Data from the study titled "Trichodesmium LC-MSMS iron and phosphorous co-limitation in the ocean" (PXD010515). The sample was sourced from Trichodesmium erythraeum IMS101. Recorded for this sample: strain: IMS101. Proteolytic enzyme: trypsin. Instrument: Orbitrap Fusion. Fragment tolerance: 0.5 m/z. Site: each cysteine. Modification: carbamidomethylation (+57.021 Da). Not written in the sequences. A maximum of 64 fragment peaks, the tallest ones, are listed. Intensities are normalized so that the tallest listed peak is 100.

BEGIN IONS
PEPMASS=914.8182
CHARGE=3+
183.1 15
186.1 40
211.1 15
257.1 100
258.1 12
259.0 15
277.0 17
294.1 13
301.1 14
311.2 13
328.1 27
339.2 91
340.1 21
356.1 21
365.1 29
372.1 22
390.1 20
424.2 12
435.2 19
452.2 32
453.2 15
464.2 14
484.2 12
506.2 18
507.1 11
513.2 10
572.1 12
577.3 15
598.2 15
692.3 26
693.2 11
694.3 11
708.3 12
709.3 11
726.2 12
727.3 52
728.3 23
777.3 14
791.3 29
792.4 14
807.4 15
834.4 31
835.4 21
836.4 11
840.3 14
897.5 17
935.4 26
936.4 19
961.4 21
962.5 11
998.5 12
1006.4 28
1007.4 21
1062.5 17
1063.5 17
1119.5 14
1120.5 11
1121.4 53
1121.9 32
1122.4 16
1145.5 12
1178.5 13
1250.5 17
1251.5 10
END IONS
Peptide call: ANAVPIQIPIGSENEFTGIVDLVAM(+15.99)K 99%
Mods: oxidation on M25
Error: +0.7 ppm
Bonds covered: 13 of 25
Organism: Trichodesmium erythraeum
Measured neutral mass: 2741.433 Da
Order not fixed by the main ion series: A1-N2, I6-I8, P9-E13, N14-F16, G18-V20, M25-K26
Assignments:
- y3^2, 183.1
- b2, 186.1
- b3, 257.1
- y2, 294.1
- b4, 356.1
- y3, 365.1
- b5-H2O, 435.2
- y4, 464.2
- y5, 577.3
- y6, 692.3
- y6+i, 693.2
- y13^2, 727.3
- y7 or y14^2, 791.3
- b8, 807.4
- y9, 961.4
- y9+i, 962.5
- y10, 1062.5
- y21^2, 1145.5